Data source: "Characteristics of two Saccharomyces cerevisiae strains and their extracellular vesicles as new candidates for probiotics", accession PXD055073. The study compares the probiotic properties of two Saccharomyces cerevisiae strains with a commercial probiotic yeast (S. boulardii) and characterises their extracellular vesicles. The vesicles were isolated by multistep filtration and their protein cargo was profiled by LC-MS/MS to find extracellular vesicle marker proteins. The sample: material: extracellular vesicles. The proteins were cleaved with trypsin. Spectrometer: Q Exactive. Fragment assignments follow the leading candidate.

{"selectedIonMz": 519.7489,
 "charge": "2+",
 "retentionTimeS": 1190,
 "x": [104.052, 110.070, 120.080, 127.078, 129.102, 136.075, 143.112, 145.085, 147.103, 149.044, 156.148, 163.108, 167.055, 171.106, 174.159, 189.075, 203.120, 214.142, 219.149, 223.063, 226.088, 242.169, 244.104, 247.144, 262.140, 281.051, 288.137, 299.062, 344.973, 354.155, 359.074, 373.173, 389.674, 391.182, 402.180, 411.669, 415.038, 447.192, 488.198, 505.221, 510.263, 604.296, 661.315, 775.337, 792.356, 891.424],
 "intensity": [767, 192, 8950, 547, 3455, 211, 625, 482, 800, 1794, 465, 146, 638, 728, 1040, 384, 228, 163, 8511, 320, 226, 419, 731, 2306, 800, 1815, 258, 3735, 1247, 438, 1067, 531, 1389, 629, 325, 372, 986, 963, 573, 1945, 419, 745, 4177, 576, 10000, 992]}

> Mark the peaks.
{"792.356": "y7", "120.080": "immonium F", "219.149": "a2", "661.315": "y6", "129.102": "y1-H2O", "247.144": "b2", "505.221": "y4", "891.424": "y8", "262.140": "y2", "104.052": "immonium M", "604.296": "y5", "391.182": "y3", "488.198": "y4-NH3", "373.173": "y3-H2O", "402.180": "internal MGVN", "288.137": "internal VMG"}

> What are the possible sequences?
FVMGVNEDK
Chance of being right: 0.99
Runners-up: -